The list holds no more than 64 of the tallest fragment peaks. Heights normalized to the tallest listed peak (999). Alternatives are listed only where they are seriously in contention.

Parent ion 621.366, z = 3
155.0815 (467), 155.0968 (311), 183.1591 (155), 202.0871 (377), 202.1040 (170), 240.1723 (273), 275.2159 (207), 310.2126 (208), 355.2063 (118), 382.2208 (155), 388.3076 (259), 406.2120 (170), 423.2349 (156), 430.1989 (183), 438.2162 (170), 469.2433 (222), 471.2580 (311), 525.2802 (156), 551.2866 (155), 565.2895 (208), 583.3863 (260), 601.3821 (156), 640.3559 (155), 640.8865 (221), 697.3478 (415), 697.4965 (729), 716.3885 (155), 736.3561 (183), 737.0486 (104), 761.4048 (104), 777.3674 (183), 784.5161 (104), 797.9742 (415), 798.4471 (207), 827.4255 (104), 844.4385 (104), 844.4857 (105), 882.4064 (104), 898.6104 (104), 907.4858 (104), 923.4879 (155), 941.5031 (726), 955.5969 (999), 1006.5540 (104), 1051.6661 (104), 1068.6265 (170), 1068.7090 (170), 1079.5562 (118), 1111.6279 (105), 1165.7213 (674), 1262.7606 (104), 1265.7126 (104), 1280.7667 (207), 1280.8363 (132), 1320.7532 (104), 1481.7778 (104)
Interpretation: GPISNIDPIGNSPVIIKK
Confidence in the match: 99%
Mods: none; Share of listed intensity explained: 58%; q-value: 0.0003; Residues whose order the peaks leave open: G1-P2, P13-I15
Peak labels:
  155.0815 b2
  202.0871 int SN
  240.1723 a3
  275.2159 y2
  310.2126 int PVI
  355.2063 b4
  388.3076 y3
  430.1989 int SNID
  469.2433 b5
  565.2895 b6-NH3
  583.3863 y11++
  640.8865 y12++
  697.3478 b7
  697.4965 y6
  777.3674 b8-NH3
  784.5161 y7
  797.9742 y15++
  898.6104 y8
  907.4858 b9
  955.5969 y9
  1051.6661 y10-NH3
  1068.7090 y10
  1165.7213 y11
  1262.7606 y12-H2O
  1280.7667 y12

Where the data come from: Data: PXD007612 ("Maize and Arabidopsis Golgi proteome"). Species in the dataset: Arabidopsis thaliana and Zea mays. Cleaved with trypsin. The spectra were recorded on TripleTOF 5600.